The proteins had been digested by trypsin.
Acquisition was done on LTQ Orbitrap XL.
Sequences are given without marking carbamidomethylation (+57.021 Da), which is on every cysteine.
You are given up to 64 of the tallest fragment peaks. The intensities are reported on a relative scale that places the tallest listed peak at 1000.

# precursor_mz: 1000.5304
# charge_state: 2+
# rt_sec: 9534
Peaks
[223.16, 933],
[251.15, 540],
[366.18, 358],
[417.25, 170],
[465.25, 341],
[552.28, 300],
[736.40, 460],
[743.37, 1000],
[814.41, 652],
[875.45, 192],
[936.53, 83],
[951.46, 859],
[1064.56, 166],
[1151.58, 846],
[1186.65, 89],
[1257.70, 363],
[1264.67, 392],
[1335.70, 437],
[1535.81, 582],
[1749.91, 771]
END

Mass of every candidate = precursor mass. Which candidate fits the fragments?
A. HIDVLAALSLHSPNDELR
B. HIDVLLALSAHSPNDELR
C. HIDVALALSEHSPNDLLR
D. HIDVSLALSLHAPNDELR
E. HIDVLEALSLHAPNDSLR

Answer: D

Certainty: very strong, 99%
Ions assigned: {"y3": 417.25, "y6": 743.37, "y7": 814.41, "y8": 951.46, "y9": 1064.56, "y10": 1151.58, "y11": 1264.67, "y12": 1335.70, "y14": 1535.81, "y16": 1749.91, "y16^2": 875.45, "b2": 251.15, "b3": 366.18, "b4": 465.25, "b5": 552.28, "b7": 736.40, "b9": 936.53, "b11": 1186.65, "b12": 1257.70, "a2": 223.16}